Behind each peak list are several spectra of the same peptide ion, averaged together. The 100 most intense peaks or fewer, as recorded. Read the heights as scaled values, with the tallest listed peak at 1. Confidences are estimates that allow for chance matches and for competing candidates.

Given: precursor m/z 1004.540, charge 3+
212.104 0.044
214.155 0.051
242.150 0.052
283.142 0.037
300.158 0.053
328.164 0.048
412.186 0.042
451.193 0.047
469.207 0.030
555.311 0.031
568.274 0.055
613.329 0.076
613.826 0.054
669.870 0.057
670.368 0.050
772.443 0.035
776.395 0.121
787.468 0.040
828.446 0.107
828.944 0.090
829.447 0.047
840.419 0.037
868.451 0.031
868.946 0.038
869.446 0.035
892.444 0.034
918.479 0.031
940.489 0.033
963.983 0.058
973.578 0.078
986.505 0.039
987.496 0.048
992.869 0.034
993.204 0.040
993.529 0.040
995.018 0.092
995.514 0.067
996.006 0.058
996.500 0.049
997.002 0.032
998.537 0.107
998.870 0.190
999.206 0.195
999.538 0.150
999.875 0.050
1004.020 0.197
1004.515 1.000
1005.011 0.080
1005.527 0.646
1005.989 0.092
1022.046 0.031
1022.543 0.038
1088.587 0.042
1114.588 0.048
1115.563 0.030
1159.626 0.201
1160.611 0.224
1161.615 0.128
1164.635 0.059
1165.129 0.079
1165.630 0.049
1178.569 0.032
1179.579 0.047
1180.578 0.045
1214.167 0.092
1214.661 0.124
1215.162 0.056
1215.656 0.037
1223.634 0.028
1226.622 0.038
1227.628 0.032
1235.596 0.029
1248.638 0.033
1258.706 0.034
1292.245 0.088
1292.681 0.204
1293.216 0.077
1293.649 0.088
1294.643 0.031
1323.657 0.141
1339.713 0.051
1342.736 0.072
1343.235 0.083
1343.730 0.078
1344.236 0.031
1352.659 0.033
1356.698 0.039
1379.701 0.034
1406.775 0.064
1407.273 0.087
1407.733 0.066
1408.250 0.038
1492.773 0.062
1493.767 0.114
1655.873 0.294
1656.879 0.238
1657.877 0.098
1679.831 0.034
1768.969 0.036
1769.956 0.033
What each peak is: y6 at 787.47 | y8 +SV at 973.58 | y9 +W at 1159.63 | y10 +V at 1258.71 | y14 at 1655.87 | y14^2 at 828.45 | y15 +I at 1768.97 | y17^2 +HH at 1022.05 | y20^2 +TAL at 1164.64 | y21^2 +V at 1214.17 | y23^2 +GV at 1292.25 | y24^2 +T at 1342.74 | y26^2 +GA at 1406.78 | b4 at 328.16 | b14 at 1356.70 | b5-NH3 at 412.19 | b6-NH3 at 469.21 | b7-NH3 at 568.27 | b12-H2O at 1088.59 | b13-NH3 at 1226.62 | b13-H2O^2 at 613.33 | b14-NH3 at 1339.71 | b14-H2O^2 at 669.87 | b18-H2O^2 at 868.45 | b18-NH3^2 at 868.95 | b19-NH3^2 at 918.48 | prec-H2O^3 at 998.54 | int. PN at 212.10 | b13-H2O^2 isotope at 613.83 | b14-H2O^2 isotope at 670.37 | y14^2 isotope at 828.94 | y14^2 2nd isotope at 829.45 | b18-NH3^2 isotope at 869.45 | prec-H2O^3 isotope at 998.87 | prec-H2O^3 2nd isotope at 999.21 | prec-H2O^3 3rd isotope at 999.54 | y17^2 isotope at 1022.54 | y9 isotope at 1160.61 | y9 2nd isotope at 1161.62 | y20^2 isotope at 1165.13 | y20^2 2nd isotope at 1165.63 | y21^2 isotope at 1214.66 | y21^2 2nd isotope at 1215.16 | y21^2 3rd isotope at 1215.66 | b13-NH3 isotope at 1227.63 | y24^2 isotope at 1343.24 | y24^2 2nd isotope at 1343.73 | y24^2 3rd isotope at 1344.24 | y26^2 isotope at 1407.27 | y14 isotope at 1656.88 | y14 2nd isotope at 1657.88 | y15 isotope at 1769.96
Best candidate: QAGATGVVTALHHIPNGEVWSVEEILKR
Posterior probability: 99%
Elemental formula: C134H215N39O40
Monoisotopic mass: 3010.5989 Da
Protein's organism: Escherichia coli
Order not fixed by the main ion series: Q1-A2, G3-A4, G6-V7, T9-L11, P15-E18, S21-V22, E23-R28

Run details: The material is from Escherichia coli. MS2 fragmentation method: HCD.